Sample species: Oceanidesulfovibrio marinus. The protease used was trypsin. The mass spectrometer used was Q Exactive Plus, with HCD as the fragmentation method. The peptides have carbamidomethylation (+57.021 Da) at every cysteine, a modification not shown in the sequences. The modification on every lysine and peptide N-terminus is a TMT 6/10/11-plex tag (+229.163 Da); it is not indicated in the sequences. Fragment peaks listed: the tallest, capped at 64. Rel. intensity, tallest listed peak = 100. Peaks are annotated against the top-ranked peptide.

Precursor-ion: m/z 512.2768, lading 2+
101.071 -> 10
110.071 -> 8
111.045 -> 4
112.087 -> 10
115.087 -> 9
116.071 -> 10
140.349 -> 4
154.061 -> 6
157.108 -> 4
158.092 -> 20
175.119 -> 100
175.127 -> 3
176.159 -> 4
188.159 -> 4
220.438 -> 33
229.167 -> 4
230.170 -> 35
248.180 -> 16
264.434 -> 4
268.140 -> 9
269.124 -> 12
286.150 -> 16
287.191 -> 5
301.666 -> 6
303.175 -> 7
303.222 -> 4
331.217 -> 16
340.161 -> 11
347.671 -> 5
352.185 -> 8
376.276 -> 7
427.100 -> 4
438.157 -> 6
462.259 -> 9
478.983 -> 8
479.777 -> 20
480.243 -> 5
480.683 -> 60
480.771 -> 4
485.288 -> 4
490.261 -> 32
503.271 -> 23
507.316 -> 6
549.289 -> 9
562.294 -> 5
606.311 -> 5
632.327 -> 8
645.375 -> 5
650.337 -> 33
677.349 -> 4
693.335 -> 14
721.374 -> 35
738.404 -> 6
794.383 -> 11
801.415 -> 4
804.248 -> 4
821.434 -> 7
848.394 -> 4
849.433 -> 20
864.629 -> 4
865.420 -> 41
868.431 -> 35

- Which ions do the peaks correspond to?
    175.119 y1
  303.175 y2
  562.294 y5
  693.335 y6
  331.217 b1
  462.259 b2
  549.289 b3
  650.337 b4
  721.374 b5
  849.433 b6
  157.108 y1-H2O
  158.092 y1-NH3
  286.150 y2-NH3
  632.327 b4-H2O
  303.222 a1
  821.434 a6
  503.271 precursor-H2O²⁺
  101.071 immonium Q
  112.087 immonium R-NH3
  230.170 intact tag

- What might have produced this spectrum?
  {"TMSTAQR": 0.99}

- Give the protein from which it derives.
  DNA topoisomerase 1 (topA, A0ABX6NIU0), residues 280 to 286.